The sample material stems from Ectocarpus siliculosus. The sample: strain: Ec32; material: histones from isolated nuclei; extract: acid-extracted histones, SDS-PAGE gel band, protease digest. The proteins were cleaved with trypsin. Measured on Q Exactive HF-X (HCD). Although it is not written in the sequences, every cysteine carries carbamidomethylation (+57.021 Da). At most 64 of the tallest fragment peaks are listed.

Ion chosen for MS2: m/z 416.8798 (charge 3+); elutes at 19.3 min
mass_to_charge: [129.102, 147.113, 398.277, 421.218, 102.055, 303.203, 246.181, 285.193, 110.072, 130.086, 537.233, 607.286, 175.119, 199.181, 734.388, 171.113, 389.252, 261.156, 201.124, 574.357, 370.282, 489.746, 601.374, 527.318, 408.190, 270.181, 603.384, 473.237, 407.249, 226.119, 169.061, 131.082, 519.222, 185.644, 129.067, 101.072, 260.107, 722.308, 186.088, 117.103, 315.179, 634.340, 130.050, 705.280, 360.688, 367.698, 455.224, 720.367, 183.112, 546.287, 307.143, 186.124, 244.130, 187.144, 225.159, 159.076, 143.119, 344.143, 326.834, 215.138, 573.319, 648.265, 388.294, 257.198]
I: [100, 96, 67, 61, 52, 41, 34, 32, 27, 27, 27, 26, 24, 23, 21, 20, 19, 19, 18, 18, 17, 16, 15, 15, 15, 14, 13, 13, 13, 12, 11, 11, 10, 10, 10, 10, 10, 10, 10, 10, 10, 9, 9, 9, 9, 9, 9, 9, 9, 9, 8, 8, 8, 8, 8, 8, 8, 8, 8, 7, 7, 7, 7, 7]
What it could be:
1. KGVIEGQEM(ox)NK (very strong)
Share of listed intensity explained: 47%
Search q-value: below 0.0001
From protein: PSII 6.1 kDa protein (Esi_0476_0011, D7G2H7)
Location: 117-127
Precursor neutral mass: 1247.618 Da
Residues whose order the peaks leave open: K1-G2, G6-Q7
Fragment assignments: 101.07 imm. Q | 102.06 imm. E | 129.10 y1-18 | 130.09 y1-17 | 131.08 y2^2 | 147.11 y1 | 186.12 b2 | 244.13 y2-17 | 257.20 a3 | 261.16 y2 | 270.18 internal GVI | 285.19 b3 | 370.28 a4 | 398.28 b4 | 408.19 y3 | 473.24 y4-64 | 519.22 y4-18 | 527.32 b5 | 537.23 y4 | 648.27 y5-17 | 722.31 y6